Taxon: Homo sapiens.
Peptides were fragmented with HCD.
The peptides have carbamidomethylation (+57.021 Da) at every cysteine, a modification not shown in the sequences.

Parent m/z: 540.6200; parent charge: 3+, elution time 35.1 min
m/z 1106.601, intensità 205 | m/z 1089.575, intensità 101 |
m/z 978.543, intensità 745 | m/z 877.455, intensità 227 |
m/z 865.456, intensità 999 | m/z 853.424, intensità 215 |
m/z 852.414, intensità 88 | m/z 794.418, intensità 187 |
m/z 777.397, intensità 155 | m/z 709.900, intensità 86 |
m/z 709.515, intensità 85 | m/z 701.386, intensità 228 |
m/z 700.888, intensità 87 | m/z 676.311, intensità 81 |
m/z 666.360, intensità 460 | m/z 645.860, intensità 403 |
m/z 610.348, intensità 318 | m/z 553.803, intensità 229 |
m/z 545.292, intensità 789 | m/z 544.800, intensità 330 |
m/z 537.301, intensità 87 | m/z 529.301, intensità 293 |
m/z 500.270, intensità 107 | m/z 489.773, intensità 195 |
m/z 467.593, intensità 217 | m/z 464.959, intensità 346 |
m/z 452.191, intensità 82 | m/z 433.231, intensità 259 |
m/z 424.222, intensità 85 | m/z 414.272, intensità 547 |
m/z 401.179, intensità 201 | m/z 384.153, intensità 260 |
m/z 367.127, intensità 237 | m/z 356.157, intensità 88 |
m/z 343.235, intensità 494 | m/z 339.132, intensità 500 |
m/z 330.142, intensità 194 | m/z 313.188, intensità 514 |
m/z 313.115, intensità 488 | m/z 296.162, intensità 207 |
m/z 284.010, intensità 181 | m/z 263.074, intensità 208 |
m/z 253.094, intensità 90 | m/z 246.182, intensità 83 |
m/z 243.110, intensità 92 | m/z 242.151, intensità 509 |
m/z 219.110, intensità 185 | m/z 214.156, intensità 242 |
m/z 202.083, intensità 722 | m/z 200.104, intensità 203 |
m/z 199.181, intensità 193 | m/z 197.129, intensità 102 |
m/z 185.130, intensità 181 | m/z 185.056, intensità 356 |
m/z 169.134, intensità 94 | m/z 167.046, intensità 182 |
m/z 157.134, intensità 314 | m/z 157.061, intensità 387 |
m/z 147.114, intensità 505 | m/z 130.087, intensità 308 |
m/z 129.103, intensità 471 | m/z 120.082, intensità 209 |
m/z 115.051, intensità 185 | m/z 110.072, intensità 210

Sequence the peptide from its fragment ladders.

The neutral mass calculated from the precursor m/z 540.6200 and charge 3+ is 1618.838 Da.

y ladder from the C-terminus, baseline water + proton = 19.018:
y1 147.114: +128.096 = K
y2 246.182: +99.068 = V
y3 343.235: +97.053 = P
y4 414.272: +71.037 = A
y5 529.301: +115.029 = D
y6 666.360: +137.059 = H
y7 794.418: +128.058 = Q
y8 865.456: +71.038 = A
y9 978.543: +113.087 = L/I
y10 1106.601: +128.058 = Q
What is left from the last y ion to MH+: 513.24 = an open gap

b series read N-terminus first; origin at a proton (1.007):
b2 202.083: +201.076 = a gap consistent with N + S
b3 330.142: +128.059 = Q
b4 401.179: +71.037 = A

Between the cleavages of b 401.179 and y 1106.601, by the precursor mass: 113.07 = L/I

Result: (201.076 Da)QALQLAQHDAPVK, incomplete where a mass is shown. Each L may be isoleucine.

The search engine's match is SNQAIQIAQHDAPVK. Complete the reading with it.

- SN: calculated 201.075, observed 201.076
The peptide's calculated mass is 1618.843 Da.

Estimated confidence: 90%
Peaks accounted for:
immonium H: 110.072
y1-H2O: 129.103
y1-NH3: 130.087
y1: 147.114
int. AI-CO: 157.134
int. PV-CO: 169.134
b2-NH3: 185.056
int. AI: 185.130
int. PV: 197.129
int. QA: 200.104
b2: 202.083
int. IQ-CO: 214.156
int. IQ: 242.151
int. NQ: 243.110
y2: 246.182
int. HD: 253.094
b3-NH3: 313.115
int. QAI: 313.188
b3: 330.142
y3: 343.235
b4-NH3: 384.153
b4: 401.179
y4: 414.272
y8-H2O++: 424.222
y8++: 433.231
int. AQHD: 452.191
y9++: 489.773
y5: 529.301
y10-H2O++: 544.800
y10-NH3++: 545.292
y10++: 553.803
y11++: 610.348
y12++: 645.860
y6: 666.360
y13-H2O++: 700.888
y13-NH3++: 701.386
y13++: 709.900
y7-NH3: 777.397
y7: 794.418
y8: 865.456
y9: 978.543
y10-NH3: 1089.575
y10: 1106.601